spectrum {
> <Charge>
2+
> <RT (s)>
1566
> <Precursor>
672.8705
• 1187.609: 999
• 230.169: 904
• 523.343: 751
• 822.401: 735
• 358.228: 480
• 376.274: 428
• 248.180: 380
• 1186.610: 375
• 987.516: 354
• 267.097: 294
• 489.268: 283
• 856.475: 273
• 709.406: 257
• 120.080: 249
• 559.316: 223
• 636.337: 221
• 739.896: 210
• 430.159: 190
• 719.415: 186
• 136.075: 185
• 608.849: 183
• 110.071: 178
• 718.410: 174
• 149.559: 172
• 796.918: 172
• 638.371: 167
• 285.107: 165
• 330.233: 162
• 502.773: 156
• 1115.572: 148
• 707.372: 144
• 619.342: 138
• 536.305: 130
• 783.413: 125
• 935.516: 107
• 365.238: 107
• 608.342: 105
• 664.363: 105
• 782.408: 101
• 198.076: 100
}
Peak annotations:
| m/z | ion |
|---|---|
| 120.080 | imm(F) |
| 230.169 | intact tag |
| 330.233 | a1 |
| 358.228 | b1 |
| 376.274 | y1 |
| 489.268 | b2 |
| 523.343 | y2 |
| 608.342 | a3 |
| 636.337 | b3 |
| 638.371 | y3 |
| 664.363 | precursor-NH3^2 |
| 707.372 | b4 |
| 709.406 | y4 |
| 822.401 | b5 |
| 856.475 | y5 |
| 987.516 | y6 |
Candidates:
#1 (tmt)-QMFADFK(tmt) [0.99]
Molecular formula: C57[13C]8H99N11[15N]2O15S
Intensity explained: 52%
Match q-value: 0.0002
Source protein: Putative heat shock protein (CTHT_0055270, G0SBY8)
Protein positions: 322-328
Species: Chaetomium thermophilum
Precursor neutral mass: 1343.726 Da
Order taken from the database: none

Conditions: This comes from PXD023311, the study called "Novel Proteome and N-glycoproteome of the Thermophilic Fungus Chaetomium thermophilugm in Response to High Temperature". Origin (species): Thermochaetoides thermophila. Sample conditions: strain: CGMCC 3.17990; material: mycelium; medium: CCM medium; time: 3 days growth; temperature: 30, 50 and 55 °C mixed in one TMT set; fraction: 14. Peptides were produced with trypsin as the protease. MS2 spectra: HCD, acquired on Q Exactive Plus.